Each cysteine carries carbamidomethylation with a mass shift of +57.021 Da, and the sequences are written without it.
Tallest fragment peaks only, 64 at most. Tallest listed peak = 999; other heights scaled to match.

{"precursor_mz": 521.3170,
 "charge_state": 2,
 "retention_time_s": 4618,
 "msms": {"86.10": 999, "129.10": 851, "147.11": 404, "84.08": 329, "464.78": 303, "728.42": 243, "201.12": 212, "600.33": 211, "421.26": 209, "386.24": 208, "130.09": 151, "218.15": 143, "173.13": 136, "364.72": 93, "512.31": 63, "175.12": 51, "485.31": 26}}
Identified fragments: 147.11: y1 +K, 218.15: y2 +A, 386.24: y4 +PA, 485.31: y5 +V, 600.33: y6 +D, 728.42: y7 +K, 364.72: y7++, 421.26: y8++ +I, 464.78: y9++ +S, 201.12: b2 +LS, 129.10: y1-H2O, 130.09: y1-NH3, 173.13: a2, 512.31: precursor-H2O++, 84.08: K-NH3 immonium, 86.10: L/I immonium
Peptide: LSIKDVPAAK
Conf.: 0.99
Next best: n/a
Modified residues: none; Molecular formula: C47H84N12O14; Monoisotopic mass: 1040.6230 Da; Precursor mass error: -3.4 ppm; Matched intensity: 99%; Cleavages seen: 8 of 9; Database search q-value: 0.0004; From protein: Polyribonucleotide nucleotidyltransferase (pnp, Q88DW0); Location: 688-697; Protein's organism: Pseudomonas putida; Measured neutral mass: 1040.619 Da

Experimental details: The material is from Pseudomonas putida KT2440. Recorded for this sample: strain: PaW85 (KT2440 isogenic); material: whole cells; genotype: wild type; medium: M9 glucose + casamino acids; time: mid-log phase. Peptides were generated by digestion with trypsin. Run on LTQ Orbitrap XL.